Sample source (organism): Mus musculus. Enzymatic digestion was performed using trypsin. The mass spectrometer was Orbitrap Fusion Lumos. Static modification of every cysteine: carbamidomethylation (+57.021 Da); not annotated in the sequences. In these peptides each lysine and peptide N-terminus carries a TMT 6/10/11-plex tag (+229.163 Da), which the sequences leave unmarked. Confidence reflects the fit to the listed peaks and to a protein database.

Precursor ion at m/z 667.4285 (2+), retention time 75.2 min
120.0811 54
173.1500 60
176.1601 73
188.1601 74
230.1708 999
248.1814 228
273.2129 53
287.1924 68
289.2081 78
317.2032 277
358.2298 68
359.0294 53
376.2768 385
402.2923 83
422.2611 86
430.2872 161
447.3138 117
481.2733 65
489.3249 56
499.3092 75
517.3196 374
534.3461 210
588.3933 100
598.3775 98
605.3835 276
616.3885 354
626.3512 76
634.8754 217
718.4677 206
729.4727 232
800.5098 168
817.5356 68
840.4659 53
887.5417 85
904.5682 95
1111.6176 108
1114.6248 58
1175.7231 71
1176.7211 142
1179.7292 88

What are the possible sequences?
SLSVIASAK (99%)

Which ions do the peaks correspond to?
376.2768 -> y1, 447.3138 -> y2, 534.3461 -> y3, 605.3835 -> y4, 718.4677 -> y5, 817.5356 -> y6, 904.5682 -> y7, 317.2032 -> b1, 430.2872 -> b2, 517.3196 -> b3, 616.3885 -> b4, 729.4727 -> b5, 800.5098 -> b6, 887.5417 -> b7, 499.3092 -> b3-H2O, 598.3775 -> b4-H2O, 289.2081 -> a1, 402.2923 -> a2, 489.3249 -> a3, 588.3933 -> a4, 230.1708 -> cleaved tag